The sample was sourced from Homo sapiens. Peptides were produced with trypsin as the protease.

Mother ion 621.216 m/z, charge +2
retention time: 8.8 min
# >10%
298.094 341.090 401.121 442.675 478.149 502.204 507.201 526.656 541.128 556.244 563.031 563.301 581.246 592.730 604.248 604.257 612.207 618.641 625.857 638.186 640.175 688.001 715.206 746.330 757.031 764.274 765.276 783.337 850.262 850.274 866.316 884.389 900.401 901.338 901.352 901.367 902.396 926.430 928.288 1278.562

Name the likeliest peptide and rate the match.
#1 PY(+79.97)HC(+57.02)PDC(+57.02)GR 0.99

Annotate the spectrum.
y5 (604.25), b2 (341.09), b4 (638.19), parent-H2O++ (612.21), y6 (764.27), b6 (850.26), y7 (901.34), int Y(+79.97)HC(+57.02) (541.13), b3 (478.15), y4 (507.20)

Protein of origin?
Zinc finger protein 689 (ZNF689, Q96CS4), residues 232 to 240.

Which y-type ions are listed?
y4, y5, y6 and y7.

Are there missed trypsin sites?
Missed sites: 0.